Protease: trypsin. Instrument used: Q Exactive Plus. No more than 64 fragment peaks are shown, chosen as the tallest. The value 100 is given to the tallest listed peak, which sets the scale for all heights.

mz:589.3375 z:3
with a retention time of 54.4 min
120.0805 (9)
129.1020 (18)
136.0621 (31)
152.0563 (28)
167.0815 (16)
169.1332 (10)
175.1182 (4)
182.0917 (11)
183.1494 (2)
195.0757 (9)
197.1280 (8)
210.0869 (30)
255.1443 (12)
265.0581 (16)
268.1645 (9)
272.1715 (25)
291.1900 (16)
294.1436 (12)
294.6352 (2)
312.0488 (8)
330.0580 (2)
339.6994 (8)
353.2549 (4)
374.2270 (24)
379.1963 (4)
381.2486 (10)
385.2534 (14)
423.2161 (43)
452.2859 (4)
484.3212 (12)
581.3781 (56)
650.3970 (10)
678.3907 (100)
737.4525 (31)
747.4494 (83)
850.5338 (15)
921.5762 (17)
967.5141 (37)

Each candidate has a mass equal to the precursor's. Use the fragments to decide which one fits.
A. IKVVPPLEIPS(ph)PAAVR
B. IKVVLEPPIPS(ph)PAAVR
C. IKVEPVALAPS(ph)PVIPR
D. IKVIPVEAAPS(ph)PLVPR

IKVEPVALAPS(ph)PVIPR, option C. Matched b and y ions: 1 for A, 1 for B, 10 for C and 8 for D.

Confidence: 99%
Peaks accounted for: 169.13 [internal PV-CO]; 175.12 [y1+]; 197.13 [internal PV]; 255.14 [y2-NH3+]; 265.06 [internal PS(ph)]; 268.16 [internal PVA]; 272.17 [y2+]; 291.19 [y5++]; 374.23 [y7-H3PO4++]; 381.25 [internal PVAL]; 385.25 [y3+]; 423.22 [y7++]; 452.29 [b4-H2O+]; 484.32 [y4+]; 581.38 [y5+]; 650.40 [y6-H3PO4+]; 737.45 [b7+]; 747.45 [y7-H3PO4+]; 850.53 [b8+]; 921.58 [b9+]